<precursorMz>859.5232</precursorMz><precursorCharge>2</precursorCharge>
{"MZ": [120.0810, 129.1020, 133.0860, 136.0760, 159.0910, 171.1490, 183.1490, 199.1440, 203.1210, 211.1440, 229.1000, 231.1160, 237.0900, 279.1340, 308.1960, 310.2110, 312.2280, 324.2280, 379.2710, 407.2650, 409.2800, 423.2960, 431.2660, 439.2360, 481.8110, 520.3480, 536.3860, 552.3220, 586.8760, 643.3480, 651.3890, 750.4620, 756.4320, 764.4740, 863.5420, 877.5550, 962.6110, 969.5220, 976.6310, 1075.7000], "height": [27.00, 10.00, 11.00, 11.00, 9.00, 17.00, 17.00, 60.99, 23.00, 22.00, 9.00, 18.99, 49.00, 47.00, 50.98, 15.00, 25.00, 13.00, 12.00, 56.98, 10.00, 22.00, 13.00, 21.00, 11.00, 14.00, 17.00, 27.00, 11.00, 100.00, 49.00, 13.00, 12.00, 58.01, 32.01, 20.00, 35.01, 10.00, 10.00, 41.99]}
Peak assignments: 237.0900 y2+; 643.3480 y6+; 756.4320 y7+; 199.1440 b2+; 312.2280 b3+; 409.2800 b4+; 750.4620 b7+; 863.5420 b8+; 962.6110 b9+; 1075.7000 b10+; 171.1490 a2+; 308.1960 internal LPP; 310.2110 internal VLP; 324.2280 internal PIL; 407.2650 internal VLPP; 423.2960 internal PILV; 439.2360 internal LPMP; 552.3220 internal PMPIL; 651.3890 internal PMPILV
Peptide: VVLPMPILVLPPIVMS [99%]
Chemical formula: C83H144N16O18S2; Theoretical neutral mass: 1717.0286 Da; Matched intensity: 63%; Cleavages seen: 8 of 15; Precursor neutral mass: 1717.032 Da; Peptide ends: one end was not made by the enzyme; Residues the ladder does not order: M5-I7, P11-V14, M15-S16

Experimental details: Taxonomy: Mus musculus. Recorded for this sample: material: brain. The peptides result from digestion with trypsin. The instrument used was Q Exactive.